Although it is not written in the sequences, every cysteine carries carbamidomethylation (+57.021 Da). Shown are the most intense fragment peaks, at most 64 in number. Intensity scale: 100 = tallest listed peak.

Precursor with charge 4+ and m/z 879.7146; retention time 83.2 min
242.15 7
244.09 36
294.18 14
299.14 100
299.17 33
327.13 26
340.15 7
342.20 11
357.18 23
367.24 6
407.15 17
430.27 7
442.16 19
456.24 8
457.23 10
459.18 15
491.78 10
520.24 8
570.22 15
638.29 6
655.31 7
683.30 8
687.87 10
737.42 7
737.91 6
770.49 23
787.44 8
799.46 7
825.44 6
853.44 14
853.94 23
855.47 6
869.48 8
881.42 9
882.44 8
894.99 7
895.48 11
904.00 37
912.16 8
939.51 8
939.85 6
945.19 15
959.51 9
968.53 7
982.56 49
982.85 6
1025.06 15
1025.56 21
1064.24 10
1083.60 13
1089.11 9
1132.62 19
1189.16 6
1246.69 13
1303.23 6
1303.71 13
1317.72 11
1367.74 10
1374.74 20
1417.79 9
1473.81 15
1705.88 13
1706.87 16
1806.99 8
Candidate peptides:
1. YYDQIVEIDLSKLEPHVVGPHTPDLARPVSK (0.99)
Modified residues: none
Molecular formula: C160H251N41O48
Theoretical neutral mass: 3514.8460 Da
Precursor error: -4.8 ppm
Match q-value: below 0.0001
Organism: Nitrospira moscoviensis
Neutral mass: 3514.829 Da
Matched peaks:
y4	430.27
y7	770.49
y9	982.56
y9²⁺	491.78
y10	1083.60
y12	1317.72
y13	1374.74
y13²⁺	687.87
y14	1473.81
y14²⁺	737.42
y16²⁺	855.47
y17	1806.99
y17²⁺	904.00
y18²⁺	968.53
y19²⁺	1025.06
y20²⁺	1089.11
y21²⁺	1132.62
y22²⁺	1189.16
y23²⁺	1246.69
y24²⁺	1303.23
y25²⁺	1367.74
y25³⁺	912.16
y26³⁺	945.19
y28³⁺	1025.56
b2	327.13
b3	442.16
b4	570.22
b5	683.30
y17-H2O²⁺	894.99
y17-NH3²⁺	895.48
y18-H2O²⁺	959.51
a2	299.14
a5	655.31
int QI	242.15
int DQ	244.09
int IVE	342.20
int DQI	357.18
int YDQ	407.15
int DQIV	456.24
int VEID	457.23
int YDQI	520.24

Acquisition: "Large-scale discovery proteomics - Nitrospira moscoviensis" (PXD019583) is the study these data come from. The sample was obtained from Nitrospira moscoviensis. Enzyme used for proteolysis: trypsin. Analysis was carried out on Q Exactive.